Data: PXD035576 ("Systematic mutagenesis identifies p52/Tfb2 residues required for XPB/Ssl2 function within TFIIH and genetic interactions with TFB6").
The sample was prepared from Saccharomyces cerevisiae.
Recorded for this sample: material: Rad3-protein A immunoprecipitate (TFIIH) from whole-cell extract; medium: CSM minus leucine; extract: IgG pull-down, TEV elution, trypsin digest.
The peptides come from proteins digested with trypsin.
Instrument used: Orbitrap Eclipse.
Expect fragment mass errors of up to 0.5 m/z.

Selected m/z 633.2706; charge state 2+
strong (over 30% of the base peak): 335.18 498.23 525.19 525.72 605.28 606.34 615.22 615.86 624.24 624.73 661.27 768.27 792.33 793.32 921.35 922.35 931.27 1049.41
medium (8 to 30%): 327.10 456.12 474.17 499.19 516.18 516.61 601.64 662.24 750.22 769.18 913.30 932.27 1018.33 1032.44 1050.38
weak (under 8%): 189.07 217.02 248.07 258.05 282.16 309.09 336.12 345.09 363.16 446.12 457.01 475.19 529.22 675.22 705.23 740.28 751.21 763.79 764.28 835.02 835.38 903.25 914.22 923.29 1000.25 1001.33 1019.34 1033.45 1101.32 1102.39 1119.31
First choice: DTQEMYYSTK
Est. probability: 99%
Mods: none; Calculated monoisotopic mass: 1264.5282 Da; Error: -1.2 ppm; Matched intensity: 74%; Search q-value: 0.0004; Source protein: General transcription and DNA repair factor IIH helicase/translocase subunit XPB/SSL2 (SSL2, Q00578); Residues: 712-721; Taxon: Saccharomyces cerevisiae; Residues the ladder does not order: D1-T2
Labelled peaks: a2 (189.07); b2 (217.02); y2 (248.07); b3-H2O (327.10); y3 (335.18); b3 (345.09); a4 (446.12); b4-H2O (456.12); b4 (474.17); b4 isotope (475.19); y4 (498.23); y4 isotope (499.19); y8-H2O++ (516.18); y8++ (525.19); b5 (605.28); parent-H2O++ (624.24); y5 (661.27); y5 isotope (662.24); b6-H2O (750.22); b6 (768.27); b6 isotope (769.18); y6 (792.33); y6 isotope (793.32); b7-H2O (913.30); y7 (921.35); y7 isotope (922.35); b7 (931.27); b7 isotope (932.27); b8-H2O (1000.25); b8 (1018.33); b8 isotope (1019.34); y8-NH3 (1032.44); y8-NH3 isotope (1033.45); y8 (1049.41); y8 isotope (1050.38); b9-H2O (1101.32); b9 (1119.31)